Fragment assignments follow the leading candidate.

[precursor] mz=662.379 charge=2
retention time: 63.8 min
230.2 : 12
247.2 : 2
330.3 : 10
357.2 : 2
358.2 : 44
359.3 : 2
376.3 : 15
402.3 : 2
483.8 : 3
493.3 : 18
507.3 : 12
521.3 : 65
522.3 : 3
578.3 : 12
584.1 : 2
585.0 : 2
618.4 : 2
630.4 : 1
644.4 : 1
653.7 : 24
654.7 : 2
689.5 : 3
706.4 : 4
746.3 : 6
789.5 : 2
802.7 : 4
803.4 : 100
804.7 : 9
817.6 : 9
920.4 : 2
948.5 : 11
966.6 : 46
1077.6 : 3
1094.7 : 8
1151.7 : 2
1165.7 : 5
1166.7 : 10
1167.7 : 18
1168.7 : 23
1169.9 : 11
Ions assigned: 376.3 [y1 +K[TMT6plex]], 507.3 [y2 +M], 578.3 [y3 +A], 706.4 [y4 +Q], 803.4 [y5 +P], 966.6 [y6 +Y], 483.8 [y6(2+)], 358.2 [b1 +[TMT6plex]-Q], 521.3 [b2 +Y], 618.4 [b3 +P], 746.3 [b4 +Q], 817.6 [b5 +A], 948.5 [b6 +M], 689.5 [y4-NH3], 330.3 [a1], 493.3 [a2], 653.7 [parent-H2O(2+)], 522.3 [b2 13C]
Possible sequences:
- [TMT6plex]-QYPQAMK[TMT6plex]: near certain
Formula: C54[13C]8H100N12[15N]2O15S; Theoretical neutral mass: 1322.7422 Da; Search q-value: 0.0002; Residues the ladder does not order: none

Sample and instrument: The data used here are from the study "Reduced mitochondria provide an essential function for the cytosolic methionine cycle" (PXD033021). Origin (species): Paratrimastix pyriformis. The sample was digested using trypsin. Run on Orbitrap Fusion, fragmented with CID. Low-resolution MS/MS; allow 0.5 m/z on fragment masses.